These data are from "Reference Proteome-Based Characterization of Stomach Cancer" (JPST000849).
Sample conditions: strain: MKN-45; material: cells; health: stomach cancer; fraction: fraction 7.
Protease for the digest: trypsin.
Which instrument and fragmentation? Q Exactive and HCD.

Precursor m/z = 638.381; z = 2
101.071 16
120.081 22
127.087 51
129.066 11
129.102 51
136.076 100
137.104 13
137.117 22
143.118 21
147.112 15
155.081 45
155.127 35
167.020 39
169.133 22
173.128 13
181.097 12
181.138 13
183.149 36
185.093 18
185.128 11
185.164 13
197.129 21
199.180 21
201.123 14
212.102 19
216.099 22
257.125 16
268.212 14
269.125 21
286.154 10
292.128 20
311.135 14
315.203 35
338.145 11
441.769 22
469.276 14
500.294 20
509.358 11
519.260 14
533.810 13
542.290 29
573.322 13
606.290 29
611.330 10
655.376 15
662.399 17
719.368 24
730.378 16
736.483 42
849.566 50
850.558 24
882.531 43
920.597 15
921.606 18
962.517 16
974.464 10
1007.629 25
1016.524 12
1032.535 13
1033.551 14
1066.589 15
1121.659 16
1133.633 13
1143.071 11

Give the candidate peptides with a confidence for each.
  GPNSALVQQLIK[+8.0142]	firm, 99%

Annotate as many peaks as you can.
101.07 immonium Q
127.09 a2
137.12 y1-H2O
155.08 b2
155.13 y1
268.21 y2
269.13 b3
338.15 b4-H2O
469.28 int. LVQQ
509.36 y4
736.48 y6
849.57 y7
920.60 y8
921.61 y8 isotope
1007.63 y9
1121.66 y10

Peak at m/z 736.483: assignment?
m/z 736.483 is y6: the last 6 residues (VQQLIK), charge 1+.

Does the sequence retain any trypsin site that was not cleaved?
No site was missed.